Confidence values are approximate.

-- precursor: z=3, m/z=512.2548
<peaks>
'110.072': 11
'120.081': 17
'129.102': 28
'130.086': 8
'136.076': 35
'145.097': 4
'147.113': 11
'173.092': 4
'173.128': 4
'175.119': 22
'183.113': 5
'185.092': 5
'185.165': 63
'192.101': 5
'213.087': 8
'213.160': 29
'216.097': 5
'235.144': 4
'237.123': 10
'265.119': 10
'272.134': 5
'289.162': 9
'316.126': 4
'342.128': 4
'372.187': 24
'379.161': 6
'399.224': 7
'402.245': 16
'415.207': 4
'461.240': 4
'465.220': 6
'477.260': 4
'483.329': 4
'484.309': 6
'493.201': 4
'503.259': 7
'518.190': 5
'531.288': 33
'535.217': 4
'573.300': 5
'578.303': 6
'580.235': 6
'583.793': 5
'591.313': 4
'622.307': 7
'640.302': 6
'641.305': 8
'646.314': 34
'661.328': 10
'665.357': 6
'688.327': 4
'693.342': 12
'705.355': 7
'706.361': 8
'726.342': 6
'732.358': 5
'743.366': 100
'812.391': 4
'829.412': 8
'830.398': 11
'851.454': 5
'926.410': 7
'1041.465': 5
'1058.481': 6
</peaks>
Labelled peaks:
y1 175.119
y2 289.162
y3 402.245
y4 531.288
y5 646.314
y6 743.366
y6^2 372.187
y7 830.398
y9 1058.481
b2 213.160
b5 591.313
b6 705.355
y2-NH3 272.134
y6-NH3 726.342
y7-H2O 812.391
y9-NH3 1041.465
b5-H2O 573.300
b6-NH3 688.327
a2 185.165
int SP 185.092
int PD 213.087
int TN 216.097
int YT-CO 237.123
int YT 265.119
int NNS 316.126
int PDE 342.128
int YTN 379.161
int YTNN 493.201
Imm-Y 136.076
Best candidate: LVYTNNSPDELNR
Confidence: 0.99
Mods: none
Molecular formula: C65H103N19O24
Error: +0.2 ppm
Bond coverage: 10 of 12
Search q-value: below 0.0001
Protein: Peptidase M1 (CJ263_08485, A0A223V4C3)
Location: 52-64
Measured neutral mass: 1533.743 Da

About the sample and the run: The analysed material came from Maribacter sp. MAR_2009_72. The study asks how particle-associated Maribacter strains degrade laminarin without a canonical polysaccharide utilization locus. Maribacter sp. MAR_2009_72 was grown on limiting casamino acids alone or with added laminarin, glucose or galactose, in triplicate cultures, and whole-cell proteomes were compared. Experimental condition: strain: MAR_2009_72 (DSM 29384); material: cells; medium: HaHa_100V with 0.3 g/L casamino acids; treatment: galactose; dose: 2 g/L; time: harvest at OD600 0.25. The sample was digested using trypsin. Tandem mass spectra were obtained on Q Exactive HF by means of HCD fragmentation.